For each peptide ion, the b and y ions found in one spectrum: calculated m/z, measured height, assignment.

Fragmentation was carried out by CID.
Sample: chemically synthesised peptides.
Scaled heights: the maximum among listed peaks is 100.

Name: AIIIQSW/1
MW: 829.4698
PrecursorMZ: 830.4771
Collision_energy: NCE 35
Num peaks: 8
292.129 3 y2
298.213 21 b3
411.297 22 b4
420.188 22 y3
533.272 19 y4
539.355 37 b5
626.387 100 b6
646.356 14 y5

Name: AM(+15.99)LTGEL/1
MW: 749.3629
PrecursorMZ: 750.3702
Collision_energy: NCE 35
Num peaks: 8
219.080 2 b2
332.164 6 b3
419.214 7 y4
433.212 15 b4
490.233 9 b5
532.298 30 y5
619.276 100 b6
679.333 3 y6

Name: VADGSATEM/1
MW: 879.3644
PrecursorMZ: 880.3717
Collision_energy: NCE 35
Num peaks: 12
286.140 2 b3
343.161 2 b4
380.149 6 y3
430.193 5 b5
451.186 5 y4
501.230 20 b6
538.218 4 y5
595.239 6 y6
602.278 23 b7
710.266 23 y7
731.321 100 b8
781.303 4 y8